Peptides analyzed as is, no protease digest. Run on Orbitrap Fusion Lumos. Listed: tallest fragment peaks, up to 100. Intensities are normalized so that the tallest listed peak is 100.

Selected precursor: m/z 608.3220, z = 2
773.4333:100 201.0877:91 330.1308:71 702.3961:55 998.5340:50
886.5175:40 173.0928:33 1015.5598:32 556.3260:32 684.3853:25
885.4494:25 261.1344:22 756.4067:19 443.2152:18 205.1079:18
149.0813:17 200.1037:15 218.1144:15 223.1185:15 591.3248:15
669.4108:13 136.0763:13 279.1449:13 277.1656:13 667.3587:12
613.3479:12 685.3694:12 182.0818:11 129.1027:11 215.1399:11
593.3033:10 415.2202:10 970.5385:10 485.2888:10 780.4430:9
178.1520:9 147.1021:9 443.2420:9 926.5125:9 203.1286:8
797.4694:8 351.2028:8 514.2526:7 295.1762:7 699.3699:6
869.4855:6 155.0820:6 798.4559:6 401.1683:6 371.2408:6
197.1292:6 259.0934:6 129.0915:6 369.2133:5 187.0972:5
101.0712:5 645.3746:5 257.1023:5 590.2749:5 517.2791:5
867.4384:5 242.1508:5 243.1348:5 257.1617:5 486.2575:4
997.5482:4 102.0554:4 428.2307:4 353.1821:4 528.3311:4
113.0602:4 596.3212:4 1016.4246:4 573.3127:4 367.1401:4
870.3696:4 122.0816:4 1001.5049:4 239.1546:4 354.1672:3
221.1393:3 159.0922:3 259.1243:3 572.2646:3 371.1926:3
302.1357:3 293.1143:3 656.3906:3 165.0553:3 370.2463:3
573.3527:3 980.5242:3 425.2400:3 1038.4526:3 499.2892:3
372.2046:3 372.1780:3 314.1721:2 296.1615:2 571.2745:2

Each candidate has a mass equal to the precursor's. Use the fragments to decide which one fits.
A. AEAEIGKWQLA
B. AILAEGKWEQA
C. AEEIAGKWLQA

The peptide is AEEIAGKWLQA (C).

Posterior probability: 99%
Peak annotations: {"101.0712": "immonium Q", "102.0554": "immonium E", "159.0922": "immonium W", "173.0928": "a2", "200.1037": "y2-H2O", "201.0877": "b2", "215.1399": "int EI-CO", "218.1144": "y2", "242.1508": "int LQ", "243.1348": "int EI", "257.1617": "int AGK", "259.0934": "int EE", "302.1357": "a3", "314.1721": "y3-NH3", "330.1308": "b3", "354.1672": "int EEI-H2O", "370.2463": "int IAGK", "371.1926": "int EIAG", "372.1780": "int EEI", "372.2046": "int GKW", "415.2202": "a4", "428.2307": "int WLQ", "443.2152": "b4", "443.2420": "int AGKW", "485.2888": "int GKWL", "486.2575": "a5", "514.2526": "b5", "517.2791": "y4", "556.3260": "int KWLQ", "571.2745": "b6", "645.3746": "y5", "685.3694": "y6-NH3", "699.3699": "b7", "702.3961": "y6", "756.4067": "y7-NH3", "773.4333": "y7", "867.4384": "b8-H2O", "869.4855": "y8-NH3", "885.4494": "b8", "886.5175": "y8", "970.5385": "a9", "980.5242": "b9-H2O", "997.5482": "y9-H2O", "998.5340": "b9", "1015.5598": "y9"}